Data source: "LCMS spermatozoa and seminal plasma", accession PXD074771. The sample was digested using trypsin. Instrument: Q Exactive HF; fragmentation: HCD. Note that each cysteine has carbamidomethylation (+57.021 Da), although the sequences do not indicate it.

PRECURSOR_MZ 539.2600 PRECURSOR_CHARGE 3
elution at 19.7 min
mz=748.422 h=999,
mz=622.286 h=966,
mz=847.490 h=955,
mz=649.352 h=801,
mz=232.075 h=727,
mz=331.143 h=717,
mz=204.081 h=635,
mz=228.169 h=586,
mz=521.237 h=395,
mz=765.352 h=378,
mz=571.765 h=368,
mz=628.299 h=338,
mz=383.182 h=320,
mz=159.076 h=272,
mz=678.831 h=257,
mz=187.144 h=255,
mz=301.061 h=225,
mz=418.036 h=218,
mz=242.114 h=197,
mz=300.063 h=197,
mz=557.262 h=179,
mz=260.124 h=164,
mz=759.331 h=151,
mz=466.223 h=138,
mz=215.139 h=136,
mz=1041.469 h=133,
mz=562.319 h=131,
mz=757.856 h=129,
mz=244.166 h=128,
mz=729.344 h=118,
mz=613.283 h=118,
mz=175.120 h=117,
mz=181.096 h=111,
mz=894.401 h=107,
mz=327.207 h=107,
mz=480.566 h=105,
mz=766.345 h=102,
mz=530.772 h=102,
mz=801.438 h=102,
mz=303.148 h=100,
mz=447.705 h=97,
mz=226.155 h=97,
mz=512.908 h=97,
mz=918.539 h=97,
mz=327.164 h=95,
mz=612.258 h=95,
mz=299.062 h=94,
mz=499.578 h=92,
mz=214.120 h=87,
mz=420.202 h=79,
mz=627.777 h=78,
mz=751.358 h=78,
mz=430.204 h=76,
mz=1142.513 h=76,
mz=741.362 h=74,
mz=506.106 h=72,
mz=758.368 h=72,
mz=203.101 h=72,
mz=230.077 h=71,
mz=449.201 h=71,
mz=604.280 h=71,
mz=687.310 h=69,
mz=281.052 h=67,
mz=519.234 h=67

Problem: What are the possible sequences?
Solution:
1. TGTITTFEHAHNMR (99%)

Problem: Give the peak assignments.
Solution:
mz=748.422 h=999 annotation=?,
mz=622.286 h=966 annotation=y10^2,
mz=847.490 h=955 annotation=?,
mz=649.352 h=801 annotation=?,
mz=232.075 h=727 annotation=?,
mz=331.143 h=717 annotation=?,
mz=204.081 h=635 annotation=?,
mz=228.169 h=586 annotation=?,
mz=521.237 h=395 annotation=y8^2,
mz=765.352 h=378 annotation=y6,
mz=571.765 h=368 annotation=y9^2,
mz=628.299 h=338 annotation=y5,
mz=383.182 h=320 annotation=y6^2,
mz=159.076 h=272 annotation=b2,
mz=678.831 h=257 annotation=y11^2,
mz=187.144 h=255 annotation=?,
mz=301.061 h=225 annotation=?,
mz=418.036 h=218 annotation=?,
mz=242.114 h=197 annotation=b3-H2O,
mz=300.063 h=197 annotation=?,
mz=557.262 h=179 annotation=y4,
mz=260.124 h=164 annotation=b3,
mz=759.331 h=151 annotation=?,
mz=466.223 h=138 annotation=?,
mz=215.139 h=136 annotation=?,
mz=1041.469 h=133 annotation=y8,
mz=562.319 h=131 annotation=?,
mz=757.856 h=129 annotation=y13^2,
mz=244.166 h=128 annotation=?,
mz=729.344 h=118 annotation=y12^2,
mz=613.283 h=118 annotation=y10-H2O^2,
mz=175.120 h=117 annotation=y1,
mz=181.096 h=111 annotation=?,
mz=894.401 h=107 annotation=y7,
mz=327.207 h=107 annotation=?,
mz=480.566 h=105 annotation=?,
mz=766.345 h=102 annotation=?,
mz=530.772 h=102 annotation=?,
mz=801.438 h=102 annotation=?,
mz=303.148 h=100 annotation=?,
mz=447.705 h=97 annotation=y7^2,
mz=226.155 h=97 annotation=?,
mz=512.908 h=97 annotation=?,
mz=918.539 h=97 annotation=?,
mz=327.164 h=95 annotation=?,
mz=612.258 h=95 annotation=?,
mz=299.062 h=94 annotation=?,
mz=499.578 h=92 annotation=?,
mz=214.120 h=87 annotation=?,
mz=420.202 h=79 annotation=y3,
mz=627.777 h=78 annotation=?,
mz=751.358 h=78 annotation=?,
mz=430.204 h=76 annotation=?,
mz=1142.513 h=76 annotation=y9,
mz=741.362 h=74 annotation=?,
mz=506.106 h=72 annotation=?,
mz=758.368 h=72 annotation=?,
mz=203.101 h=72 annotation=?,
mz=230.077 h=71 annotation=?,
mz=449.201 h=71 annotation=?,
mz=604.280 h=71 annotation=?,
mz=687.310 h=69 annotation=?,
mz=281.052 h=67 annotation=?,
mz=519.234 h=67 annotation=?

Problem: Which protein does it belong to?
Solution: Elongation factor 2 (EEF2, A0A3Q2IB08), residues 482 to 495.

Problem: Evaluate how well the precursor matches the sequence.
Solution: The calculated value is m/z 539.2597, and the resulting error is +0.6 ppm.